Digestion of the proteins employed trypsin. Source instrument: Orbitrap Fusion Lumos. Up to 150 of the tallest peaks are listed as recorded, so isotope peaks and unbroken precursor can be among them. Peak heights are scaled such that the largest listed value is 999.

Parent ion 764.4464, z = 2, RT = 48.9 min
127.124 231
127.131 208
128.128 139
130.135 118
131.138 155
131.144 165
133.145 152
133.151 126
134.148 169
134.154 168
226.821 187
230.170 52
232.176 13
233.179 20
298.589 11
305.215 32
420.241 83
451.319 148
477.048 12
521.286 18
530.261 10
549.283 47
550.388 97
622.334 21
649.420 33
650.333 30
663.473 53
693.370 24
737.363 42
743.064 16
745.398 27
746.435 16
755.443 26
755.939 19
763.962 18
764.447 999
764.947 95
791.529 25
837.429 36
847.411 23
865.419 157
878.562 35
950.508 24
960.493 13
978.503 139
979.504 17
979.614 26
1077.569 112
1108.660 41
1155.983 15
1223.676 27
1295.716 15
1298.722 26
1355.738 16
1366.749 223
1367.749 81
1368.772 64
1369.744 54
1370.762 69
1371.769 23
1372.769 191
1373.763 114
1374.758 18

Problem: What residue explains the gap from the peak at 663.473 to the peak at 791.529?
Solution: The spacing of 128.056 matches glutamine (Q), whose residue mass is 128.059.

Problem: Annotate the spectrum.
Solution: 127.124: reporter, 127.131: reporter, 128.128: reporter, 130.135: reporter, 131.138: reporter, 131.144: reporter, 133.145: reporter, 133.151: reporter, 134.148: reporter, 134.154: reporter, 305.215: intact tag, 420.241: b1, 451.319: y1, 521.286: a2, 549.283: b2, 550.388: y2, 622.334: a3, 650.333: b3, 663.473: y3, 737.363: b4, 755.443: parent-H2O^2, 755.939: parent-H2O^2+i, 764.447: parent^2, 764.947: parent^2+i, 791.529: y4, 837.429: a5, 847.411: b5-H2O, 865.419: b5, 878.562: y5, 950.508: a6, 960.493: b6-H2O, 978.503: b6, 979.504: b6+i, 979.614: y6, 1077.569: b7, 1108.660: y7

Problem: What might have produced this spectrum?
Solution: [TMTpro]-DQ[Deamidated]TSQIVK[TMTpro], confident

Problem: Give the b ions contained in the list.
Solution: b1, b2, b3, b4, b5, b6 and b7.

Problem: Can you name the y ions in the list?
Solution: y1, y2, y3, y4, y5, y6 and y7.